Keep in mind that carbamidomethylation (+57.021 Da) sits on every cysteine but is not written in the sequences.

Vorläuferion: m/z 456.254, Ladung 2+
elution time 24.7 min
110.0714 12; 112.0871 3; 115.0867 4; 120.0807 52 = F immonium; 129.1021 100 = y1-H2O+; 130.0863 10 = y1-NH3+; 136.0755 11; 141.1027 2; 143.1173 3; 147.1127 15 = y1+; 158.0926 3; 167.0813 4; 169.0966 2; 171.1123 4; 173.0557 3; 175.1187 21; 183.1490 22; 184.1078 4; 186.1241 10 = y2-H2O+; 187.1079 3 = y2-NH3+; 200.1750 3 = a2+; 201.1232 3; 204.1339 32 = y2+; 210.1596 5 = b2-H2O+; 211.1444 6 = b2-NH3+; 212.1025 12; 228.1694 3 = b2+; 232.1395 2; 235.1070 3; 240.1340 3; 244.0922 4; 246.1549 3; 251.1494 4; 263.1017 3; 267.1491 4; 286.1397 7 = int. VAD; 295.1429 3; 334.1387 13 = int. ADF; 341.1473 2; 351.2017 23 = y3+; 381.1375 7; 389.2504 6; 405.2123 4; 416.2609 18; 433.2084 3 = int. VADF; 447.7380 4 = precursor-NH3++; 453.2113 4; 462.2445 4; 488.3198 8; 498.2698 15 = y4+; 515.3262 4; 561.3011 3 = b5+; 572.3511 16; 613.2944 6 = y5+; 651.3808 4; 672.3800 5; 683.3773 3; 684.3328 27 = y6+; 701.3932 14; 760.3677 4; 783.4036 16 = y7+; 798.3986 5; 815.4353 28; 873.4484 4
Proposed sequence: KVADFFGK (firm)
Modifications: none
Calculated mass: 910.4913 Da
Bond coverage: 7 of 7
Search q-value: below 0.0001

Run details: Proteins were proteolysed with trypsin. Mass spectrometer Q Exactive, fragmentation HCD.